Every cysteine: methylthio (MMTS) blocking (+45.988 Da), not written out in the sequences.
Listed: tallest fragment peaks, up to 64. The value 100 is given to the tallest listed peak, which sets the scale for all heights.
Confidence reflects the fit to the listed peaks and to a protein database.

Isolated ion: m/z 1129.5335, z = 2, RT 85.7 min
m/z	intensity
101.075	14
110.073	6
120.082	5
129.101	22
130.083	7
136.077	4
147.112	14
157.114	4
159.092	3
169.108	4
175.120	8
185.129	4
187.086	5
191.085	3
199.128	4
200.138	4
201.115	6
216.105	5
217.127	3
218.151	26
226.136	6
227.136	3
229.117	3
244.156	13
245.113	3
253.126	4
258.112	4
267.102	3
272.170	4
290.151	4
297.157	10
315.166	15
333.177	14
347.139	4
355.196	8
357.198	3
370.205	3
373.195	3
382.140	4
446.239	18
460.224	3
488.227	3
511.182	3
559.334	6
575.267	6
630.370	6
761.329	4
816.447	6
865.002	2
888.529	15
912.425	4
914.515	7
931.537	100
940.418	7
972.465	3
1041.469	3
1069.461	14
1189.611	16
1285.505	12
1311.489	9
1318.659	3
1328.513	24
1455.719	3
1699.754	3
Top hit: VSQMIEDHEPFEGEALLDAK
Match confidence: confident
Other candidates: none close
Mods: none; Molecular formula: C98H152N24O35S; Calculated monoisotopic mass: 2257.0573 Da; Error: -2.1 ppm; Share of listed intensity explained: 37%; Cleavages seen: 10 of 19; Protein match: Elongation factor 1-gamma (LOC102578147, M1CEC3); Measured neutral mass: 2257.052 Da; Order taken from the database: V1-Q3, M4-D7, P10-E12, G13-E14
Ions assigned: 147.112 = y1, 218.151 = y2, 333.177 = y3, 559.334 = y5, 630.370 = y6, 816.447 = y8, 1189.611 = y11, 1318.659 = y12, 1455.719 = y13, 972.465 = y17^2, 315.166 = b3, 940.418 = b8, 1069.461 = b9, 1699.754 = b15, 129.101 = y1-H2O, 200.138 = y2-H2O, 297.157 = b3-H2O, 912.425 = a8, 1041.469 = a9, 347.139 = int(SQM), 460.224 = int(SQMI), 511.182 = int(EDHE), 110.073 = imm H, 120.082 = imm F

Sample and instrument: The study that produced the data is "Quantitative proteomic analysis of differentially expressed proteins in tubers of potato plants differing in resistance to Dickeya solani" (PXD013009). Sample source (organism): Solanum tuberosum. The sample: material: tuber tissue. Proteins were digested with trypsin. MS/MS acquired on Q Exactive.